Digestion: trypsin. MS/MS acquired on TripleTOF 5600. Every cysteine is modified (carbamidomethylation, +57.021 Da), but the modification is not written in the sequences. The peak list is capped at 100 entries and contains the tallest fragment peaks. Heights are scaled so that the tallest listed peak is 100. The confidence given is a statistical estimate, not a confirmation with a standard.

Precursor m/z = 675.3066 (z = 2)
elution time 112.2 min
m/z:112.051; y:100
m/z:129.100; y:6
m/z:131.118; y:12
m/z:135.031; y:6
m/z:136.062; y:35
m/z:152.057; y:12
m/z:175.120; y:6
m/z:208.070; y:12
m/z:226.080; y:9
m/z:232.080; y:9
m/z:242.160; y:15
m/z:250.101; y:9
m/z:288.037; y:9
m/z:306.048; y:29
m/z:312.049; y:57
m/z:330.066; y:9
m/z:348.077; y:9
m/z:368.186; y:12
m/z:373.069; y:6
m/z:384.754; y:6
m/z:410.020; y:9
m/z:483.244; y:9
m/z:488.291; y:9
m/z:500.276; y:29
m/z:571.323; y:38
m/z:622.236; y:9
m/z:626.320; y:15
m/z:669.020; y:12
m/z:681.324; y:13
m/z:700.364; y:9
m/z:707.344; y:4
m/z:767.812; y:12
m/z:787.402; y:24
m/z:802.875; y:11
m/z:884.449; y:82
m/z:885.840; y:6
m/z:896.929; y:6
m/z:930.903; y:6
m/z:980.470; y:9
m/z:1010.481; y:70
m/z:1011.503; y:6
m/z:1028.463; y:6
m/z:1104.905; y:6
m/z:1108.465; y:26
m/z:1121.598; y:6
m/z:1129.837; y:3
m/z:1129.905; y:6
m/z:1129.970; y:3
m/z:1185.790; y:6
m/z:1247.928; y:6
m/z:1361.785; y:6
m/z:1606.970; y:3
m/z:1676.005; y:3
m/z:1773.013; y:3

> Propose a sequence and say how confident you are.
LQGS(ph)PSEAPVER (99%)

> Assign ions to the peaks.
175.120: y1, 500.276: y4, 571.323: y5, 700.364: y6, 787.402: y7, 884.449: y8, 1108.465: y10, 1010.481: y10-H3PO4, 368.186: b4-H3PO4, 681.324: b7-H3PO4, 1028.463: b10-H2O, 626.320: precursor-H3PO4 2+

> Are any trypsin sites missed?
The peptide contains none.

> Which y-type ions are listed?
y1, y4, y5, y6, y7, y8 and y10.

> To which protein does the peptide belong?
(thale cress) hypothetical protein (AT9943_LOCUS8958, A0A7G2ECI9), residues 1120 to 1131; it is shared, with other genes numbering 5.

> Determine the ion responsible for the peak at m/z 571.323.
m/z 571.323 corresponds to y5, i.e. the last 5 residues (APVER), charge 1+.